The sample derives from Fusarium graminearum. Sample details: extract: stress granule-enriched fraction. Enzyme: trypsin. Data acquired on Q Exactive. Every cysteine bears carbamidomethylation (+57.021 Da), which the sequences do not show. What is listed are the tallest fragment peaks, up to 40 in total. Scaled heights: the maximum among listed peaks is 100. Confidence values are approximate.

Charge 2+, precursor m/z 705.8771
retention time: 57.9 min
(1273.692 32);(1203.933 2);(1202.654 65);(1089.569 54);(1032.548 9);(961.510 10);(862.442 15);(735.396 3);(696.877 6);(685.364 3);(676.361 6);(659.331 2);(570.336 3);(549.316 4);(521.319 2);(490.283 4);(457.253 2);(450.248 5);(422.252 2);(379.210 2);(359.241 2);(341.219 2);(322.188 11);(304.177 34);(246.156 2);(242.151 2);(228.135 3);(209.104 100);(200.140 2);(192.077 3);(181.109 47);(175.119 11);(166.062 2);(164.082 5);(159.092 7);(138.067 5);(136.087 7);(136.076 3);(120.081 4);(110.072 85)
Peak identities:
* 110.072 = H immonium
* 159.092 = W immonium
* 175.119 = y(1)
* 181.109 = a(2)
* 209.104 = b(2)
* 228.135 = internal-GAV
* 242.151 = internal-AIG
* 246.156 = y(2)
* 304.177 = b(3)-H2O
* 322.188 = b(3)
* 341.219 = internal-IGAV
* 359.241 = y(3)
* 379.210 = b(4)
* 422.252 = a(5)
* 450.248 = b(5)
* 490.283 = y(4)
* 521.319 = a(6)
* 549.316 = b(6)
* 659.331 = y(5)-NH3
* 676.361 = y(5)
* 696.877 = prec-H2O²⁺
* 735.396 = b(7)
* 862.442 = y(6)
* 961.510 = y(7)
* 1032.548 = y(8)
* 1089.569 = y(9)
* 1202.654 = y(10)
* 1273.692 = y(11)
Candidate peptides: {"HAIGAVWWMLAR": "very strong"}
Mods: none | Precursor mass error: +0.4 ppm | Cleavages seen: 11 of 11 | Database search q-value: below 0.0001 | Protein: Small ribosomal subunit protein uS2 (RPS0, A0A2H3HG08) | Organism: Gibberella zeae | Stretches of unproven order: none